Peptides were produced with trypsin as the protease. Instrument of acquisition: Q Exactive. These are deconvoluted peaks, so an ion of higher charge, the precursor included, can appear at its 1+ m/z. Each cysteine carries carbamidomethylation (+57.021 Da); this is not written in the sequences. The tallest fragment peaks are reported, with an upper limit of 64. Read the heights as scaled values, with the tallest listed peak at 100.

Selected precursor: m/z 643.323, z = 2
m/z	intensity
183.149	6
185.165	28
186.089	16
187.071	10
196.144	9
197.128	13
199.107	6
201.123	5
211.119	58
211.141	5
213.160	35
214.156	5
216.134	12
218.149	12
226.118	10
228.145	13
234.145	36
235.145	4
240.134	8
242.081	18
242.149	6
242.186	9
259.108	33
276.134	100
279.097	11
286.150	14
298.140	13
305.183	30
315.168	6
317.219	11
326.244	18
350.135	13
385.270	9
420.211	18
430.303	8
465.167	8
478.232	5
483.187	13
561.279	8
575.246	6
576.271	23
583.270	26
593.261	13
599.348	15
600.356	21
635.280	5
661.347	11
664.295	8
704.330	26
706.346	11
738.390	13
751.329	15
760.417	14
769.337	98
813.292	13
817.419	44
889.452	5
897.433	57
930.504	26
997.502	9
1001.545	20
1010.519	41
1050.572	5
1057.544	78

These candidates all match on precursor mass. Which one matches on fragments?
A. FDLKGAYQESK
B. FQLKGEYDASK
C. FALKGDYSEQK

B
Matched b and y ions per candidate: 1 for A, 8 for B and 1 for C.

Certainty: 99%
Annotation:
y2-H2O	216.134
y2	234.145
b2-NH3	259.108
b2	276.134
y3	305.183
int. KGE	315.168
int. GEY	350.135
y4	420.211
int. KGEY	478.232
y10-NH3(2+)	561.279
y5	583.270
y7-H2O	751.329
y7	769.337
y8	897.433
y9	1010.519